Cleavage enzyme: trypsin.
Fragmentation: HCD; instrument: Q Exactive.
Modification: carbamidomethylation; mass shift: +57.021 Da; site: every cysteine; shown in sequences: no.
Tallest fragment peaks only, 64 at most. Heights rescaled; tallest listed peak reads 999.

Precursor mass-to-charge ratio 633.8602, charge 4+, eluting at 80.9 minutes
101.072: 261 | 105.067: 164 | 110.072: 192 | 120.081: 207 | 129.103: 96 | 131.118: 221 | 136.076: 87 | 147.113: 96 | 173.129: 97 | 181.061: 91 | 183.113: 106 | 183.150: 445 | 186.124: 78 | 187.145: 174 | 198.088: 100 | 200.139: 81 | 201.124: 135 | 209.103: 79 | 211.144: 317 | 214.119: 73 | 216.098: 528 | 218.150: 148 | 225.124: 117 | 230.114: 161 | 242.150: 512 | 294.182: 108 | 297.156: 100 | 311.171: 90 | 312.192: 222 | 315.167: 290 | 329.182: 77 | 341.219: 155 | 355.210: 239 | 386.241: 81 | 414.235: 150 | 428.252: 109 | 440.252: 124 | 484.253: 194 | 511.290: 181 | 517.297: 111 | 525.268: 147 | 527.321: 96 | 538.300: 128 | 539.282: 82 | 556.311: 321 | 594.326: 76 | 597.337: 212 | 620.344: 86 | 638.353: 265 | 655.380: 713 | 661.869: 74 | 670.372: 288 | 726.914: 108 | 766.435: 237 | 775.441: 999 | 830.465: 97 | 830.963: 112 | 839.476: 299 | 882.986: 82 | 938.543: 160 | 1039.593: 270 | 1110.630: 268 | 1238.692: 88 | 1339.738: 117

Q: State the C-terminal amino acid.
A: Lysine (K).

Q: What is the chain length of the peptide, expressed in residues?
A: It has 22 residues.

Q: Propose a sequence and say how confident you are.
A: LQVTNVLSQPLTQATVK(+114.04)LEHAK
Reliability: 0.99

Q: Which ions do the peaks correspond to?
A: 101.072: immonium Q; 110.072: immonium H; 129.103: y1-H2O; 147.113: y1; 183.150: int. PL-CO; 186.124: int. NV-CO; 198.088: int. TN-H2O; 200.139: y2-H2O; 201.124: y2-NH3; 209.103: int. HA; 211.144: int. PL; 214.119: int. NV; 216.098: int. TN; 218.150: y2; 225.124: b2-NH3; 230.114: int. TQ; 242.150: b2; 294.182: int. PLT-H2O; 297.156: int. VTN-H2O; 311.171: int. QVT-H2O; 312.192: int. PLT; 315.167: int. VTN; 329.182: int. QVT; 341.219: b3; 355.210: y3; 414.235: int. VTNV; 428.252: int. TNVL; 440.252: int. QPLT; 484.253: y4; 511.290: y8-H2O^2; 517.297: y13^3; 538.300: b5-H2O; 539.282: b5-NH3; 556.311: b5; 597.337: y5; 638.353: b6-NH3; 655.380: b6; 670.372: y11^2; 726.914: y12^2; 766.435: y13-H2O^2; 775.441: y13^2; 830.465: y14-H2O^2; 830.963: y14-NH3^2; 839.476: y6; 882.986: y15^2; 938.543: y7; 1039.593: y8; 1110.630: y9; 1238.692: y10; 1339.738: y11

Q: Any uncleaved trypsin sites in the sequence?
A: Missed sites: 0.